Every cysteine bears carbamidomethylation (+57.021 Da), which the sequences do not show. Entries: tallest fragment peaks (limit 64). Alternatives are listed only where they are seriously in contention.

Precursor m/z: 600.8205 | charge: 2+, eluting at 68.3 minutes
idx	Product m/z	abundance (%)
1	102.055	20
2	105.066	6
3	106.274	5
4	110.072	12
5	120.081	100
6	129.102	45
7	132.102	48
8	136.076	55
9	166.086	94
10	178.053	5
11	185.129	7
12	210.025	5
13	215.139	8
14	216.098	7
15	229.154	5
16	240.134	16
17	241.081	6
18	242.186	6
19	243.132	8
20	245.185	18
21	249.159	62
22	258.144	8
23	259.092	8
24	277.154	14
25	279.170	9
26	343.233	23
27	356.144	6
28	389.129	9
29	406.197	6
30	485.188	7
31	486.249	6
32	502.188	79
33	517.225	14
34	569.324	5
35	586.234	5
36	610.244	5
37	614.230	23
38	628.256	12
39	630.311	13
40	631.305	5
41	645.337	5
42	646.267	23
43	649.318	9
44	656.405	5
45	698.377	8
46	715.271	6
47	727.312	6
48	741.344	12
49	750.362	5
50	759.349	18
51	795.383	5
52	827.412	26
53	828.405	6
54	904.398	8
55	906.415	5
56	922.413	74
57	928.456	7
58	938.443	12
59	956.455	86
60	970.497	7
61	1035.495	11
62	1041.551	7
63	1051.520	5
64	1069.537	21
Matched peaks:
956.455	b8+
132.102	y1+
827.412	b7+
614.230	PEEEE internal
343.233	b3+
1069.537	b9+
102.055	immonium E
245.185	y2+
938.443	b8-H2O+
698.377	b6+
928.456	a8+
485.188	PEEE internal
356.144	PEE internal
727.312	PEEEEI internal
242.186	b2+
569.324	b5+
1051.520	b9-H2O+
Likeliest peptide: KLTPEEEEIL
Certainty: 99%
Modified residues: none
Molecular formula: C53H89N11O20
Calculated mass: 1199.6285 Da
Error: -1.7 ppm
From protein: Small ribosomal subunit protein eS8 (RPS8, P62241)
Precursor neutral mass: 1199.626 Da
Peptide ends: one end was not made by the enzyme

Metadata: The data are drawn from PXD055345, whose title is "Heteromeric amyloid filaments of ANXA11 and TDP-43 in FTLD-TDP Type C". This one is from Homo sapiens. The sample: material: prefrontal cortex, sarkosyl-insoluble filament extract; clinical group: FTLD-TDP type C; extract: sarkosyl-insoluble, chymotrypsin digest; fraction: 1. Digestion enzyme: chymotrypsin. Fragmentation: HCD; instrument: Q Exactive Plus.